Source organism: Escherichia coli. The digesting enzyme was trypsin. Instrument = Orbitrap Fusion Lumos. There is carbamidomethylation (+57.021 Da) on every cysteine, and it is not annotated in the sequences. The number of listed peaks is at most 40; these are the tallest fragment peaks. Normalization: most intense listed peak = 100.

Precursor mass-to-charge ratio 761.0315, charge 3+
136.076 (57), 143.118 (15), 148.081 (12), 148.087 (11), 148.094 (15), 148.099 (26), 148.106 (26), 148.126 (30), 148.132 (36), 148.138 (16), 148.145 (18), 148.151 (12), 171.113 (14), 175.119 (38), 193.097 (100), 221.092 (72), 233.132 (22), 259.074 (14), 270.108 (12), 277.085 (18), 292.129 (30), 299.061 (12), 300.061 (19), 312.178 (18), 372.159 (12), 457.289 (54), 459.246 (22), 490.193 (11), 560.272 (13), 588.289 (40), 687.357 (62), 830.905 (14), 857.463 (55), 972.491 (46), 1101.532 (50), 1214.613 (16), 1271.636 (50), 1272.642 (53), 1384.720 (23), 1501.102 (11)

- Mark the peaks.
  136.076,immonium Y
143.118,int(IG-CO)
148.081,y2-NH3^2
171.113,int(IG)
175.119,y1
193.097,a2
221.092,b2
259.074,int(EM(ox)-H2O)
277.085,int(EM(ox))
292.129,b3
312.178,y2
459.246,y3
490.193,b5-H2O
588.289,y4
687.357,y5
830.905,y14^2
857.463,y7
972.491,y8
1101.532,y9
1214.613,y10
1271.636,y11
1272.642,y11 isotope
1384.720,y12

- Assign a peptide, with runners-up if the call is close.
  GYATDIEM(ox)IGIEDGIVEFHR
Assignment confidence: 0.99
Also possible: none close

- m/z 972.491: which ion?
  Ion y8 is the peak at m/z 972.491: the last 8 residues (DGIVEFHR), charge 1+.

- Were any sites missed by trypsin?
  No missed cleavages.

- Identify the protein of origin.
  Metal-binding protein ZinT (zinT, P76344), residues 100 to 119.

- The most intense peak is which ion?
  m/z 193.097 is identified as a2, representing the first 2 residues (GY), charge 1+, minus CO.